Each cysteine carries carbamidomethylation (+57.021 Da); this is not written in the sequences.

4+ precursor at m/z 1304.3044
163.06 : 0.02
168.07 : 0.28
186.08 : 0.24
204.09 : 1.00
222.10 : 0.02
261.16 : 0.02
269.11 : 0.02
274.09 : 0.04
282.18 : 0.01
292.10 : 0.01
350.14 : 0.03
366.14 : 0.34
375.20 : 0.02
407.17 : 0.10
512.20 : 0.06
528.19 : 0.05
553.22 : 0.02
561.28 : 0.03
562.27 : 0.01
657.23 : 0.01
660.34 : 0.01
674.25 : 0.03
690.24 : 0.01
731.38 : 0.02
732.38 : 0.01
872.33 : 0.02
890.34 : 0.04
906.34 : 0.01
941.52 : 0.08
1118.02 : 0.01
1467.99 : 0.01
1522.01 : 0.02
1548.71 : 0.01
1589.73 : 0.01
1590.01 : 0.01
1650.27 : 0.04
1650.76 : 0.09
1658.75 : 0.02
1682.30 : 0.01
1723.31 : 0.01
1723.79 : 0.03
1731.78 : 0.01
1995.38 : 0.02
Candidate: MHYDQSQPPYYNVTAM(ox)NVPIAVWNGGK, glycosylated (about 2118 Da of glycan, composition uncertain)
Confidence: 90%
Peak annotations:
| m/z | ion |
|---|---|
| 204.09 | HexNAc oxonium |
| 366.14 | HexHexNAc oxonium |
| 168.07 | HexNAc-2H2O oxonium |
| 186.08 | HexNAc-H2O oxonium |
| 1650.76 | Y1(2+) isotope |
| 941.52 | y9 |
| 512.20 | HexHexNAcFuc oxonium |
| 528.19 | Hex2HexNAc oxonium |
| 890.34 | b7 |
| 1650.27 | Y1(2+) |
| 561.28 | y5 |
| 375.20 | y4 |
| 731.38 | y7 |
| 261.16 | y3 |
| 872.33 | b7-H2O |
| 269.11 | b2 |
| 660.34 | y6 |
| 282.18 | PIA internal |
| 1548.71 | Y0(2+) |

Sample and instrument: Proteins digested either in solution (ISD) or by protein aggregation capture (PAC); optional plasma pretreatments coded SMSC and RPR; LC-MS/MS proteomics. Protease: trypsin. Tandem mass spectra were obtained by HCD.